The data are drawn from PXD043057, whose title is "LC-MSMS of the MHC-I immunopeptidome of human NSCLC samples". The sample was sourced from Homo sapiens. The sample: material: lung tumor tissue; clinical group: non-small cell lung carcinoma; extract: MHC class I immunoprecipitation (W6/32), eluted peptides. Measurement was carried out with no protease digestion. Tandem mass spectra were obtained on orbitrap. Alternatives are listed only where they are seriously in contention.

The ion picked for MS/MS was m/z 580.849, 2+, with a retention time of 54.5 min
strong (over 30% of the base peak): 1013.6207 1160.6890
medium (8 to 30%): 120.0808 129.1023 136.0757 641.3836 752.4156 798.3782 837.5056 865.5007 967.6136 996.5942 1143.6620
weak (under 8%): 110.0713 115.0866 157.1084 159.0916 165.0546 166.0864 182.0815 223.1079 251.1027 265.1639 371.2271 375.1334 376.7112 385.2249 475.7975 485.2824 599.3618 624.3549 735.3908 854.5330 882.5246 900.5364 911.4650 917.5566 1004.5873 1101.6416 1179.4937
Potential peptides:
- RSLQRQLLF - 99%
Modified residues: none
Calculated mass: 1159.6826 Da
Bonds covered: 7 of 8
Source protein: Interleukin-17 receptor A (IL17RA, Q96F46)
Location: 837-845
Measured neutral mass: 1159.683 Da
Stretches of unproven order: L3-Q4
Assignments: 166.0864: y(1) +F | 917.5566: y(7) | 1004.5873: y(8) +S | 485.2824: b(4) | 641.3836: b(5) +R | 385.2249: b(6)^2 +Q | 882.5246: b(7) +L | 900.5364: y(7)-NH3 | 624.3549: b(5)-NH3 | 752.4156: b(6)-NH3 | 376.7112: b(6)-NH3^2 | 865.5007: b(7)-NH3 | 854.5330: a(7) | 1160.6890: p | 120.0808: F immonium